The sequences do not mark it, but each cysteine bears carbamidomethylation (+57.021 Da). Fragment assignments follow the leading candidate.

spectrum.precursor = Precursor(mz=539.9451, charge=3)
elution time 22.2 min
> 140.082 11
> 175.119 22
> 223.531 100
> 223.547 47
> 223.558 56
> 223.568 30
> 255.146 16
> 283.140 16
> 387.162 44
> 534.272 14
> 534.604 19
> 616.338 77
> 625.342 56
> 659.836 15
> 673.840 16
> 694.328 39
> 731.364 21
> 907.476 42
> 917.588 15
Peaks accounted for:
175.119  y1 +R
625.342  y6
907.476  y9 +PGQ
616.338  y12++ +APR
731.364  y14++ +DD
387.162  b3 +RDD
255.146  y2-NH3
694.328  b6-NH3
534.272  parent-NH3+++
283.140  int(PGQ)
534.604  parent-NH3+++ isotope
Best candidate: RDDAPRPGQPGQAPR
Confidence: good
Modifications: none
Formula: C66H108N26O22
Theoretical neutral mass: 1616.8131 Da
Mass error: +0.2 ppm
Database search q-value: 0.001

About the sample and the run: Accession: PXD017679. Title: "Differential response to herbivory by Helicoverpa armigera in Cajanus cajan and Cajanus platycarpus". The sample is from Cajanus cajan. Proteolytic enzyme: trypsin. The instrument used was Q Exactive HF.